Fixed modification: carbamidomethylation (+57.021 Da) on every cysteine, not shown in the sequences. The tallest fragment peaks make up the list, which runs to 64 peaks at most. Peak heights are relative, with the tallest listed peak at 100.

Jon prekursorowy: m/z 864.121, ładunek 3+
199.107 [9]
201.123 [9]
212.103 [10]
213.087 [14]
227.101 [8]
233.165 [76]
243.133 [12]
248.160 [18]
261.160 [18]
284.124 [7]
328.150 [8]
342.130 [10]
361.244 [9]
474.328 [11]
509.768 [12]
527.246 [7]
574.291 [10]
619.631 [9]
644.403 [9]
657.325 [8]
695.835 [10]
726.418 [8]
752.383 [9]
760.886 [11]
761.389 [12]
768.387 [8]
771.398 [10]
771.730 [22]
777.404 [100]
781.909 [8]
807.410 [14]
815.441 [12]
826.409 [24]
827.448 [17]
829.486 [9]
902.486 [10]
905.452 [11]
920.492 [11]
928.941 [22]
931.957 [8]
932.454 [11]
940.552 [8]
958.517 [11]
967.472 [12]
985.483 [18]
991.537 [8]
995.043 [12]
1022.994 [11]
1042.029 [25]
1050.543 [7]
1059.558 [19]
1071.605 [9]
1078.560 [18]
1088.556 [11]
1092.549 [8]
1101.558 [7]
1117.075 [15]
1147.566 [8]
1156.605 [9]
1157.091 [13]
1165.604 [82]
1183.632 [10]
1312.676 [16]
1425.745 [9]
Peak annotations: y2 +TK (248.160), y3 +I (361.244), y4 +I (474.328), y6 +HD (726.418), y7 +T (827.448), y8 +L (940.552), y10 +NE (1183.632), y11 +E (1312.676), y12 +L (1425.745), y13^2 +H (781.909), y15^2 +LQ (902.486), y17^2 +GK (995.043), y18^2 +E (1059.558), y19^2 +D (1117.075), y20^3 +P (777.404), b2 +FL (261.160), b10 (1165.604), b13^2 +LEN (761.389), y18-H2O^2 (1050.543), y20-H2O^2 (1156.605), y20-NH3^2 (1157.091), b10-H2O^2 (574.291), b13-H2O^2 (752.383), a2 (233.165), int(PD) (213.087), int(LE) (243.133), int(PDE) (342.130), int(PDEGK) (527.246)
Proposed peptide: FLPDEGKLQHLENELTHDIITK (0.99)
Formula: C116H184N30O37; Share of listed intensity explained: 57%; Cleavages seen: 16 of 21; Source protein: Alpha-1-antitrypsin (SERPINA1, P01009); Taxon: Homo sapiens; Order not shown by the fragments: F1-L2, G6-K7, L8-Q9, H17-D18, T21-K22

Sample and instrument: Sample origin: Homo sapiens. Recorded for this sample: material: lung tissue; clinical group: adjacent non-malignant lung tissue; method: nanoLC-MS/MS, Q Exactive Plus, data-dependent, label-free. For these spectra the fragmentation method was HCD.